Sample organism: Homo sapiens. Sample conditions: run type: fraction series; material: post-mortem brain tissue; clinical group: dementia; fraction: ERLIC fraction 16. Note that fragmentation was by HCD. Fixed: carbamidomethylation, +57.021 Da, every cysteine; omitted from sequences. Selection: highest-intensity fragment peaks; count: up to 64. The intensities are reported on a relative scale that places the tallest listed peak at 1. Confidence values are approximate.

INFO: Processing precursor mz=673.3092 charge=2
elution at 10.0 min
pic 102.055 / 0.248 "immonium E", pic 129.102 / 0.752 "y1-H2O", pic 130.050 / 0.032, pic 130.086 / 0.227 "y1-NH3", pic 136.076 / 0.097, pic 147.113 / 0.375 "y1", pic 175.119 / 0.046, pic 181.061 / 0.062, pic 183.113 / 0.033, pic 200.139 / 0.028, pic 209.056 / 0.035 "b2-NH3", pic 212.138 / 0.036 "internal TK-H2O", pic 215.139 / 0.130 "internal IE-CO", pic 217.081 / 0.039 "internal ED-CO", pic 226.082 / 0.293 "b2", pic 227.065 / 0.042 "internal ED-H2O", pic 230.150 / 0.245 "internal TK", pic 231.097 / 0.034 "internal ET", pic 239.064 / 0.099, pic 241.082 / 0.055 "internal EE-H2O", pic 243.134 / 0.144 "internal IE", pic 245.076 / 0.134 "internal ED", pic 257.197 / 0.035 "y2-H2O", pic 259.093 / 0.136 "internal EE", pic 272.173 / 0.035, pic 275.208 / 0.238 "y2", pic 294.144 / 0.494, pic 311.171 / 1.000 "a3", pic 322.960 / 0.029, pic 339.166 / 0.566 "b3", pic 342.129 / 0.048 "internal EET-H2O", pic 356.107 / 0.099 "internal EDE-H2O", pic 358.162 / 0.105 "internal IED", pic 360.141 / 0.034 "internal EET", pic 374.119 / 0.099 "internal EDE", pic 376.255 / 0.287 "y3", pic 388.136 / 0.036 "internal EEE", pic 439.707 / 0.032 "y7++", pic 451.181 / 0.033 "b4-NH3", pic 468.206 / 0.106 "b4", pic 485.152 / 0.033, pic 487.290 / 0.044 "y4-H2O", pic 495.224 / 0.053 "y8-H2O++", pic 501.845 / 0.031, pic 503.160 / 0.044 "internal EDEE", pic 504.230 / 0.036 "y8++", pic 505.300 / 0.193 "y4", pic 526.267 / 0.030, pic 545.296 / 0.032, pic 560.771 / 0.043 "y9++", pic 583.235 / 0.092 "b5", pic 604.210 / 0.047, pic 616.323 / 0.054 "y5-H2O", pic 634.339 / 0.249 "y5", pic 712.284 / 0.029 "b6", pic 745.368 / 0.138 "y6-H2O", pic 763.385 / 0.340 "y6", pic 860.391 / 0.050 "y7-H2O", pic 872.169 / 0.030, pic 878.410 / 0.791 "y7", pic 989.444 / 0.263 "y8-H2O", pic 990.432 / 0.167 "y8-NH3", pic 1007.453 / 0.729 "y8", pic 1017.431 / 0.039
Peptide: [-17.0265]-QNIEDEEETKK
Estimated confidence: confident
Modified residues: cyclisation to pyroglutamate on the N-terminus
Monoisotopic mass: 1344.6045 Da
Share of listed intensity explained: 88%
Measured neutral mass: 1344.604 Da